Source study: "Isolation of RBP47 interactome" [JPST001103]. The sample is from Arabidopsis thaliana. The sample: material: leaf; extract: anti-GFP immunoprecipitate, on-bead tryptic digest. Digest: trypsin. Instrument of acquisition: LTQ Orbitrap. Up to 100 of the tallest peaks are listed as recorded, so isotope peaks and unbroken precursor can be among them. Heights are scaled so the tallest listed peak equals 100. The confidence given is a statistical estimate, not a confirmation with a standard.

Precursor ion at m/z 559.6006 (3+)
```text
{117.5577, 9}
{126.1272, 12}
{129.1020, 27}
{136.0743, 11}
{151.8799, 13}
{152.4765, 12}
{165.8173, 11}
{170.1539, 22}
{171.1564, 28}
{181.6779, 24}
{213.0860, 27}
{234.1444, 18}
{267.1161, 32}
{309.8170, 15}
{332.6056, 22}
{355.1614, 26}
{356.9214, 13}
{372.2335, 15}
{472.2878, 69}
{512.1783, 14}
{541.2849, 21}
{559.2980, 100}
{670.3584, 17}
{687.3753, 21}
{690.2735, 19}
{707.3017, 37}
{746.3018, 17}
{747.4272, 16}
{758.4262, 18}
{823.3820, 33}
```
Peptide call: KYGDENPDANTPLSR
Certainty: high, 90%
Other candidates: n/a
Formula: C70H109N21O27
Monoisotopic mass: 1675.7802 Da
Precursor error: -0.1 ppm
Cleavages seen: 4 of 14
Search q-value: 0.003
Observed mass: 1675.780 Da
Residues the ladder does not order: K1-N6, P7-D8, N10-T11, P12-R15
Peak assignments:
ion	m/z
imm Y	136.07
y4	472.29
y6-NH3	670.36
y6	687.38
b6-NH3	690.27
b6	707.30
y7	758.43